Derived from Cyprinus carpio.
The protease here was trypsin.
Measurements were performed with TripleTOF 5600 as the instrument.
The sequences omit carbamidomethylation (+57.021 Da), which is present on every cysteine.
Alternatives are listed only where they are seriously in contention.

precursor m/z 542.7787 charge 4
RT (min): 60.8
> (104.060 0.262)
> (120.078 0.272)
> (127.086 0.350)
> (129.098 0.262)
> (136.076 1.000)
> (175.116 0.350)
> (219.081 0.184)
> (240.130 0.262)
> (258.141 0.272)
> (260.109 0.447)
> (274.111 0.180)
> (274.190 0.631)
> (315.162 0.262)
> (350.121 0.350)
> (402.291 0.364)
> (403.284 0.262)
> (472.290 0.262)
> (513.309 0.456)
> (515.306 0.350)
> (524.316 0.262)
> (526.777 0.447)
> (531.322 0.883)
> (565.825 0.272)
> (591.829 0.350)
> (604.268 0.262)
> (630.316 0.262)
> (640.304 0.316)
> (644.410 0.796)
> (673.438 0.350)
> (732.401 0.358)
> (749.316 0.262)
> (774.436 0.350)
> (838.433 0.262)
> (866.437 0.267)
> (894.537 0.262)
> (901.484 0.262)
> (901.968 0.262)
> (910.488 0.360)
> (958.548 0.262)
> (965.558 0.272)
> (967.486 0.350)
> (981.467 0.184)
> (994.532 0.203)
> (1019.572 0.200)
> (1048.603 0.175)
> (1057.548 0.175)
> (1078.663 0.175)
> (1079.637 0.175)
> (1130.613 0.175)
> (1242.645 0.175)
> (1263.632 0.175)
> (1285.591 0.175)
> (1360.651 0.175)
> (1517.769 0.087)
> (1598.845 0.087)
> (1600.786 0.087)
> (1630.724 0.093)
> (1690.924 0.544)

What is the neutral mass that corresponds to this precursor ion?
2167.086 Da, the result of (m/z minus 1.00728) times 4.

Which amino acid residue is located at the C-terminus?
The residue is arginine (R).

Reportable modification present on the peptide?
Yes, this peptide has oxidation on M1.

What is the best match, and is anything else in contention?
M(ox)AMQNLNDRLASYLEKVR, fairly confident

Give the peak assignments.
136.076 immonium Y | 531.322 y4+ | 644.410 y5+ | 274.190 y2+ | 1690.924 y14+ | 513.309 y4-H2O+ | 526.777 precursor-CH4SO++++ | 732.401 y12++ | 175.116 y1+ | 350.121 b3+ | 965.558 y8+ | 901.484 y15-NH3++ | 219.081 b2+

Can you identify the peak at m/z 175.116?
m/z 175.116: y1+, the last residue (R), charge 1+.